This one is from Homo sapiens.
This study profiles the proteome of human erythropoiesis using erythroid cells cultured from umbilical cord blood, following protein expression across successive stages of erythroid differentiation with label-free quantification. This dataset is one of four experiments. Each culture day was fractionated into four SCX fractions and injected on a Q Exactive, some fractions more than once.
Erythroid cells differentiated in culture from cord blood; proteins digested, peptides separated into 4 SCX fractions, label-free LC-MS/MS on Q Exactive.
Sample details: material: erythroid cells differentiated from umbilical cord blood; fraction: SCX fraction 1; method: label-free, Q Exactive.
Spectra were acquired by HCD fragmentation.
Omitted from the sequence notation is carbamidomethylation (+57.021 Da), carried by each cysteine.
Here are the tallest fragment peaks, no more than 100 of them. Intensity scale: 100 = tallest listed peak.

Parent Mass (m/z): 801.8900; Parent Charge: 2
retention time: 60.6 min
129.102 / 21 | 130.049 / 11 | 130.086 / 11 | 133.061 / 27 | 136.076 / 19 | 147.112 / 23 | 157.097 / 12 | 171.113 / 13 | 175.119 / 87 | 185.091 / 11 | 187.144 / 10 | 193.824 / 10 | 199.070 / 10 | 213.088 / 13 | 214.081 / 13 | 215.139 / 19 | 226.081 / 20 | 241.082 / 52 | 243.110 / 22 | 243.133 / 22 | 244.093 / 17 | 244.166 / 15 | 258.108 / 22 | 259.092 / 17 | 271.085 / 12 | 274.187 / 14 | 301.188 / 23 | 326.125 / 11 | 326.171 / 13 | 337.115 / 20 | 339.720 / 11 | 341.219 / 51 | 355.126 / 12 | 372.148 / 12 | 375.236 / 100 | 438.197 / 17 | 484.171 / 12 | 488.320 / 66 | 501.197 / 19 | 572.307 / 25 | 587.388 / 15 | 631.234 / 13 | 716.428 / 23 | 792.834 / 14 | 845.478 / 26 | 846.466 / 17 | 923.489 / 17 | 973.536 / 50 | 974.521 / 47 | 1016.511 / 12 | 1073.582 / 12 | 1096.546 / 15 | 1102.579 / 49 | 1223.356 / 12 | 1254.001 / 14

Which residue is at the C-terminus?
Arginine, symbol R.

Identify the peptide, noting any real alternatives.
[Acetyl]-SENQEQEEVITVR, probability 99%

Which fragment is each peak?
y1 = 175.119, y2 = 274.187, y3 = 375.236, y4 = 488.320, y5 = 587.388, y6 = 716.428, y7 = 845.478, y8 = 973.536, y9 = 1102.579, b1 = 130.049, b2 = 259.092, b4 = 501.197, b2-H2O = 241.082, b3-H2O = 355.126, b4-NH3 = 484.171, internal IT-CO = 187.144, internal IT = 215.139, internal EN-H2O = 226.081, internal NQ = 243.110, internal EN = 244.093, internal QE = 258.108

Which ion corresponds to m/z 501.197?
m/z 501.197, ion b4, the first 4 residues (SENQ), charge 1+.

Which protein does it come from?
Sorting nexin-11 (SNX11, Q9Y5W9), residues 8 to 20.